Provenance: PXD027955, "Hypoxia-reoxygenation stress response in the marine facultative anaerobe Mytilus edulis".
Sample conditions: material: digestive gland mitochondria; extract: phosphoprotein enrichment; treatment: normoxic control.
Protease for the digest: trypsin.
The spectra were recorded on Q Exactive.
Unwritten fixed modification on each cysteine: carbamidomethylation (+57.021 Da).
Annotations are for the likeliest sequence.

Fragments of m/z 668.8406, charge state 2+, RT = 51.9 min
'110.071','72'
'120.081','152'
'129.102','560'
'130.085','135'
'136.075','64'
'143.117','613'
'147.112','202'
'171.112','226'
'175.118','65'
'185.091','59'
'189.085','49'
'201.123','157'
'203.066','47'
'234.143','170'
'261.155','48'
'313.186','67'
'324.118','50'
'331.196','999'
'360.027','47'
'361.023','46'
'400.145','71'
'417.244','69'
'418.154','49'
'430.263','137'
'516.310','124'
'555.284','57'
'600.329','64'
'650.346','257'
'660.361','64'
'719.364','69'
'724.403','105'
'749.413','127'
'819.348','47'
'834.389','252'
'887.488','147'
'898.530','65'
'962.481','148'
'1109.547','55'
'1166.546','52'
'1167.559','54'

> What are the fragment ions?
147.112 y1 +K
234.143 y2 +S
331.196 y3 +P
430.263 y4 +V
650.346 y6 +GY
749.413 y7 +V
1166.546 y11
171.112 b2 +AV
129.102 y1-H2O
130.085 y1-NH3
313.186 y3-H2O
143.117 a2
185.091 int PS
201.123 int TV
203.066 int SD
418.154 int SDNT
136.075 imm. Y
1167.559 y11 iso1

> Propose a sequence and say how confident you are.
AVSDNTVGYVPSK (confidence 99%)

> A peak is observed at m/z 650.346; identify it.
For m/z 650.346, the assignment is y6: the last 6 residues (GYVPSK), charge 1+.

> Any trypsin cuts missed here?
Missed cleavages: none.

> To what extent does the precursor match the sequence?
The theoretical value, m/z 668.8408, yields a relative error of -0.3 ppm.